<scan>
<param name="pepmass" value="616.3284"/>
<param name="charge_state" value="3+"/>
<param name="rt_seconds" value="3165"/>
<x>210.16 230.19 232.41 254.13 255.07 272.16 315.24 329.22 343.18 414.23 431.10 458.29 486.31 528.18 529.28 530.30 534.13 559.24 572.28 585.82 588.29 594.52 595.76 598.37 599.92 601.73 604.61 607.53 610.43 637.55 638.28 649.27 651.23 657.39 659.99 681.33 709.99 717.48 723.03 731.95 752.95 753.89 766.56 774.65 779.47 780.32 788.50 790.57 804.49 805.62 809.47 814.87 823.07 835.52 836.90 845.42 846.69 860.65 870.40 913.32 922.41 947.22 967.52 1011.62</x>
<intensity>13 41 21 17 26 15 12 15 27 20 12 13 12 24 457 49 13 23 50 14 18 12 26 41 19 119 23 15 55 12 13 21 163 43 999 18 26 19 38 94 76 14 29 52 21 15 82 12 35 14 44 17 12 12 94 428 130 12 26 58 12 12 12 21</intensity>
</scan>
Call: no peptide assigned
Neutral mass: 1845.963 Da

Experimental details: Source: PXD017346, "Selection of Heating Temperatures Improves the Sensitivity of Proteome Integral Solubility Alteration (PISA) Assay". Source species: Homo sapiens. The study evaluates how the choice of heating temperatures affects the sensitivity of the proteome integral solubility alteration (PISA) thermal shift assay. Human cell line lysate was treated with a ligand (here 10 mM NAD) or control, heated at selected temperatures (52 and 54 °C), and the soluble fractions were compared by TMT-based quantitative proteomics. Experimental condition: material: cell line lysate. Protease: trypsin. Setup: Orbitrap Fusion, CID. Fragment masses are of low resolution, good to about 0.5 m/z.